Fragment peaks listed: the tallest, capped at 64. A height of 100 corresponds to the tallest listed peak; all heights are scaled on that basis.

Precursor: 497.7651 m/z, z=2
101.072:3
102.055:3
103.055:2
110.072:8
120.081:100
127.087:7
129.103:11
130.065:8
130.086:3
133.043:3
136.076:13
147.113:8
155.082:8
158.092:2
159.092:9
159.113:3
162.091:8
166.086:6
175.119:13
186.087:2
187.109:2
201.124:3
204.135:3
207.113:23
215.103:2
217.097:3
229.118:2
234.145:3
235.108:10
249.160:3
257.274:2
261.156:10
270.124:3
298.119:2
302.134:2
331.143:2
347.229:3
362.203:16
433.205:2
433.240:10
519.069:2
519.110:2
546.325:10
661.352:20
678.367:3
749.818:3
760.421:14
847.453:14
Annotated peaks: 147.113 y1 | 204.135 y2 | 261.156 y3 | 362.203 y4 | 433.240 y5 | 546.325 y6 | 661.352 y7 | 760.421 y8 | 847.453 y9 | 235.108 b2 | 129.103 y1-H2O | 130.086 y1-NH3 | 187.109 y2-NH3 | 217.097 b2-H2O | 207.113 a2 | 201.124 int(DL-CO) | 215.103 int(VD) | 229.118 int(DL) | 302.134 int(SVD) | 120.081 immonium F
Proposed sequence: FSVDLATGGK
Assignment confidence: 99%
PTMs: none
Backbone bonds with an ion: 9 of 9
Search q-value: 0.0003
Observed mass: 993.516 Da
Stretches of unproven order: none

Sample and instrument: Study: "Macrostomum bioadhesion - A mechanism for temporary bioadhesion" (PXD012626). In terms of species, the sample is from Macrostomum lignano. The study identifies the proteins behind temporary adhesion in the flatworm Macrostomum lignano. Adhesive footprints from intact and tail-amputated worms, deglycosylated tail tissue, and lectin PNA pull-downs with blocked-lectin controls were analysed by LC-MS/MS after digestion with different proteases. Sample details: strain: DV1; material: tail tissue; extract: deglycosylated. The peptides result from digestion with trypsin. Peptides were fragmented with HCD and the spectra were recorded on Q Exactive.